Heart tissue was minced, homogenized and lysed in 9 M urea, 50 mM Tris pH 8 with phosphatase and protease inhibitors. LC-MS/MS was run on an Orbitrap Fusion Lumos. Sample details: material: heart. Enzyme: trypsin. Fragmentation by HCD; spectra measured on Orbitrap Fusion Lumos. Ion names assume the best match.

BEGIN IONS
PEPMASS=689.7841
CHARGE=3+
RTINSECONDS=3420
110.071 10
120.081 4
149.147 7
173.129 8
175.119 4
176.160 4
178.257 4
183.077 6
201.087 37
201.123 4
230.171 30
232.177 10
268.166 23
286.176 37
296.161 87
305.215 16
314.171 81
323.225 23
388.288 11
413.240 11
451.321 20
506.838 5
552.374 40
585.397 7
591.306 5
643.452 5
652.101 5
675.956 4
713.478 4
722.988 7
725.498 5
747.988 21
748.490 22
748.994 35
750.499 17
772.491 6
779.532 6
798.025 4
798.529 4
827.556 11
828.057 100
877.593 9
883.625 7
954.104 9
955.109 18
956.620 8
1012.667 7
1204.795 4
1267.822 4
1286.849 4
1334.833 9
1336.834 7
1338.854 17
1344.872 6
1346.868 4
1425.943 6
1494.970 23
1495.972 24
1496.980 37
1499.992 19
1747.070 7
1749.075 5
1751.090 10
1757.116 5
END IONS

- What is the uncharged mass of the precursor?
  First m/z − 1.00728, then × 3: 2066.330 Da.

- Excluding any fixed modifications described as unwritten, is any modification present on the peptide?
  Yes. Modification entry: acetylation on the N-terminus, a TMTpro tag on K7, a TMTpro tag on K9 and a TMTpro tag on K10.

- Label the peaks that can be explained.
  451.321 [y1+] | 883.625 [y2+] | 1012.667 [y3+] | 506.838 [y3++] | 722.988 [y4++] | 779.532 [y5++] | 828.057 [y6++] | 877.593 [y7++] | 585.397 [y7+++] | 652.101 [y9+++] | 201.087 [b2+] | 314.171 [b3+] | 413.240 [b4+] | 183.077 [b2-H2O+] | 296.161 [b3-H2O+] | 286.176 [a3+] | 173.129 [internal SL-CO] | 201.123 [internal SL] | 643.452 [internal PLK(tmtpro)] | 772.491 [internal PLK(tmtpro)E] | 1204.795 [internal PLK(tmtpro)EK(tmtpro)] | 305.215 [whole tag]

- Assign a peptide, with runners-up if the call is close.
  (ac)-ASLVPLK(tmtpro)EK(tmtpro)K(tmtpro) (confidence 0.99)